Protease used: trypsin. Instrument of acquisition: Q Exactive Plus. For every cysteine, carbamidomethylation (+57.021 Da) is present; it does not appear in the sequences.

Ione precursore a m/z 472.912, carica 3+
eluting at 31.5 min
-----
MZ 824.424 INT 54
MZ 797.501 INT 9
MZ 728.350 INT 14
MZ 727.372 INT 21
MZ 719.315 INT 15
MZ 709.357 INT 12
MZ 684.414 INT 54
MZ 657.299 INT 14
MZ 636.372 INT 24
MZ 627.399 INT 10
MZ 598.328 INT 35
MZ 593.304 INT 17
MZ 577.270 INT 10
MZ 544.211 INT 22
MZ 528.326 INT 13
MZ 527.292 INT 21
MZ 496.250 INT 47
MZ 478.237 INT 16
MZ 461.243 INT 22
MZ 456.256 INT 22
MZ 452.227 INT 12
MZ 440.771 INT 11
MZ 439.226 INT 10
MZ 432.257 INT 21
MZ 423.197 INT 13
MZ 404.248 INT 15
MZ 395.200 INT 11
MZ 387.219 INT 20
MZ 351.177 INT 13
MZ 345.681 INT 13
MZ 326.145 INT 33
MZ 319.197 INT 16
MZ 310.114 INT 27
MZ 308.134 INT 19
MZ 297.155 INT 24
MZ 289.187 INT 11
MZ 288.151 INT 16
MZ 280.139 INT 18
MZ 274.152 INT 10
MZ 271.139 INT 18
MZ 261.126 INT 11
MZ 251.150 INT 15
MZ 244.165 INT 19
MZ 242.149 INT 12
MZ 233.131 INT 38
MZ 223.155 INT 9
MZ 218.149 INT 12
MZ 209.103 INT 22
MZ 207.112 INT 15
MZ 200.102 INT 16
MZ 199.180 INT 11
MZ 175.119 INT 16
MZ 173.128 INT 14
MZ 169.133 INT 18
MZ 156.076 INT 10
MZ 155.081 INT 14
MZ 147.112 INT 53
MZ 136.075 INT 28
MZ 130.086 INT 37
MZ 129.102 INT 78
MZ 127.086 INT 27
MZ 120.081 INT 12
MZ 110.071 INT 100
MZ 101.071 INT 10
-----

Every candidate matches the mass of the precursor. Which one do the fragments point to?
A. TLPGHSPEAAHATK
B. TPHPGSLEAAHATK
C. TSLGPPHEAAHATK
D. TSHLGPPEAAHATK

Candidate D: TSHLGPPEAAHATK. b and y ion matches: 10 for A, 8 for B, 7 for C and 14 for D.

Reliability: 0.99
Fragment annotation: 110.071 imm. H, 129.102 y1-H2O, 824.424 y8, 147.112 y1, 496.250 b5, 130.086 y1-NH3, 598.328 y6, 326.145 b3, 127.086 internal-GP-CO, 297.155 b6²⁺, 461.243 y9²⁺, 456.256 y4, 209.103 internal-AH, 527.292 y5, 727.372 y7, 308.134 b3-H2O, 280.139 internal-AAH, 593.304 b6, 478.237 b5-H2O, 319.197 y3, 288.151 b6-H2O²⁺, 251.150 internal-HL, 155.081 internal-GP, 345.681 b7²⁺, 351.177 internal-AAHA, 709.357 y7-H2O, 395.200 internal-SHLG, 439.226 b4, 577.270 internal-PEAAHA, 223.155 internal-HL-CO